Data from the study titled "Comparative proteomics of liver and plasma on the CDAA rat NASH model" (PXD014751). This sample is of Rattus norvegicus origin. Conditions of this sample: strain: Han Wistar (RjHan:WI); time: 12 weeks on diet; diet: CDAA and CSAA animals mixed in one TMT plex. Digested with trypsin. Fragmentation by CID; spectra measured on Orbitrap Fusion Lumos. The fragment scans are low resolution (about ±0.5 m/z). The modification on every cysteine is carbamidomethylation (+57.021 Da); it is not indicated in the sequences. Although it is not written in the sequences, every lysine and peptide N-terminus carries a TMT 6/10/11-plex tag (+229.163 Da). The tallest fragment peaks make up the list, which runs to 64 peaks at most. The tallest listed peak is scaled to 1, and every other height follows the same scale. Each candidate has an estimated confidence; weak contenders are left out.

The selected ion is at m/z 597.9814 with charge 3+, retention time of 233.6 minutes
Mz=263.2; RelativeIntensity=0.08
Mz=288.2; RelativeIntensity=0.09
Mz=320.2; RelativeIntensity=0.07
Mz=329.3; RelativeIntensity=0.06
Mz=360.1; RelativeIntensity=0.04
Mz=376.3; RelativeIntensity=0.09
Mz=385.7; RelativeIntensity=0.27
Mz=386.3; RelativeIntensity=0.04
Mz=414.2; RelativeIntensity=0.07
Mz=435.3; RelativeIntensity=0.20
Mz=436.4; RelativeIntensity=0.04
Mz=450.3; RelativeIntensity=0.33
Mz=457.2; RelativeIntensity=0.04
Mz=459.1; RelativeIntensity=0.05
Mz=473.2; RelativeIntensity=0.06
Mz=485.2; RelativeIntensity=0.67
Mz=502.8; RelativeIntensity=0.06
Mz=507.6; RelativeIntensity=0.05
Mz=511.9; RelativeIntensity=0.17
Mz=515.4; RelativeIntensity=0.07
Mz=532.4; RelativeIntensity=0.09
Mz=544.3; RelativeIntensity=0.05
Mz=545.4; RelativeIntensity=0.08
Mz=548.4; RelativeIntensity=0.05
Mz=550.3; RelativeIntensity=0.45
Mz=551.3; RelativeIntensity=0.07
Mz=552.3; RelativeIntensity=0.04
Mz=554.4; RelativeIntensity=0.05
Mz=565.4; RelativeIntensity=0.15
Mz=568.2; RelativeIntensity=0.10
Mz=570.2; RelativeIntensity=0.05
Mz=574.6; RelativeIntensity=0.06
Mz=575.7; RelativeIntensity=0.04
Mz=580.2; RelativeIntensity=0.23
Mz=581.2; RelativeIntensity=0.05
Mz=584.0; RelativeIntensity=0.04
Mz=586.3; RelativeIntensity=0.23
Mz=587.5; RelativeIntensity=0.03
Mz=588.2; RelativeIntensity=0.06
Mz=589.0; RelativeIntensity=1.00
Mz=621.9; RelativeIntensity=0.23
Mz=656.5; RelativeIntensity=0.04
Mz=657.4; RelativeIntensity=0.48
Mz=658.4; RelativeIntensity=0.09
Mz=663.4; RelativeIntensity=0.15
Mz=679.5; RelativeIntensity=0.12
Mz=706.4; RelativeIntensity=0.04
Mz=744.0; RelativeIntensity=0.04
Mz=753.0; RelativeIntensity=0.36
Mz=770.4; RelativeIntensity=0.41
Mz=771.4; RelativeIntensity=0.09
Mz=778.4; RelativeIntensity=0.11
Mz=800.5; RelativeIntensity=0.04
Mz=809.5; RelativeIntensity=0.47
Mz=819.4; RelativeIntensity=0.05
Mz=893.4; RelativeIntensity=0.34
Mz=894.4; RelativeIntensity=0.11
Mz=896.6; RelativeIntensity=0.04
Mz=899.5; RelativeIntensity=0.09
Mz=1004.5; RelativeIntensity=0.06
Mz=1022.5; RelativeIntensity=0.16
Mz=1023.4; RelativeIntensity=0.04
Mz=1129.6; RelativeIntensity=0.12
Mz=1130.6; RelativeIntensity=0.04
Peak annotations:
y(2): 288.2
b(5)^2: 385.7
y(3): 435.3
y(3) 13C: 436.4
b(6)^2: 450.3
b(2): 457.2
y(8)^2: 511.9
y(4): 550.3
y(4) 13C: 551.3
b(8)^2: 565.4
y(9)^2 or b(3)-H2O: 568.2
b(3): 586.3
b(9)^2: 621.9
b(4): 657.4
b(4) 13C: 658.4
y(5): 663.4
b(10)^2: 679.5
b(11)^2: 753.0
b(5): 770.4
b(5) 13C: 771.4
y(6): 778.4
b(12)-H2O^2: 800.5
b(12)^2: 809.5
y(7): 893.4
y(7) 13C: 894.4
b(6): 899.5
y(8)-H2O: 1004.5
y(8): 1022.5
y(8) 13C: 1023.4
b(8): 1129.6
b(8) 13C: 1130.6
Best candidate: NLEALEDDLDFLR (confidence 0.99)
Modifications: only the fixed ones; Monoisotopic mass: 1790.9253 Da; Precursor mass error: -1.7 ppm; Backbone bonds with an ion: 11 of 12; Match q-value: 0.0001; Residues the ladder does not order: N1-L2